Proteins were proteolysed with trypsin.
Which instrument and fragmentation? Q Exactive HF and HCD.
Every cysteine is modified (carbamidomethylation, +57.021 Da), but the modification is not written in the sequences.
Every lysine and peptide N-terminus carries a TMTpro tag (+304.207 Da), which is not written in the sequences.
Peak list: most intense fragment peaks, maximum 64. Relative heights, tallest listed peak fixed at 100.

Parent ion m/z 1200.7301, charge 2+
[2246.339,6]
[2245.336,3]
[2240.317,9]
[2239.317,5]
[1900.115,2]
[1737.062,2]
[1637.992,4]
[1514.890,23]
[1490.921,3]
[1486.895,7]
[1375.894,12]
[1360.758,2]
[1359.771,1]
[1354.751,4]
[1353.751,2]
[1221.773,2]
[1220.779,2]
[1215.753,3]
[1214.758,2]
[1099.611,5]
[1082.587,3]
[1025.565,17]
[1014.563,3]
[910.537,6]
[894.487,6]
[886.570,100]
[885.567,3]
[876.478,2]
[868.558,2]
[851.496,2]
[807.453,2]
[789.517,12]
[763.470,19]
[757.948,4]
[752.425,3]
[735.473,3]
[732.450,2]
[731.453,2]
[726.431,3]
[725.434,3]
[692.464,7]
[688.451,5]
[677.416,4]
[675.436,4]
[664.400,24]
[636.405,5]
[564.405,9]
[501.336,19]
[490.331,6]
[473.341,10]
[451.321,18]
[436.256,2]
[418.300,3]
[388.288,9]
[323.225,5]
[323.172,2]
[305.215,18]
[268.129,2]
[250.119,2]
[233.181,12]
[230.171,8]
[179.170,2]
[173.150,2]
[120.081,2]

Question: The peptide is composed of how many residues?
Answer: Number of residues: 13.

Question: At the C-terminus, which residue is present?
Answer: K = lysine.

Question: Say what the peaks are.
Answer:
y5	886.570
b3	664.400
b8	1514.890
b2	501.336
b4	763.470
y1	451.321
cleaved tag	305.215
b6	1025.565
y4	789.517
y7	1375.894
a2	473.341
y2	564.405
a8	1486.895
y3	692.464
int(GK)	490.331
b5	910.537
a3	636.405
y7^2	688.451
y3-NH3	675.436
y9	1637.992
b8^2	757.948
a4	735.473
y8	1490.921
int(FDGK)	752.425
b7	1082.587
int(PPQL)	436.256
immonium F	120.081
y10	1737.062
y11	1900.115
int(PPQ)	323.172

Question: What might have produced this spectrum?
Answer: PVYVFDGKPPQLK
Match confidence: confident, 99%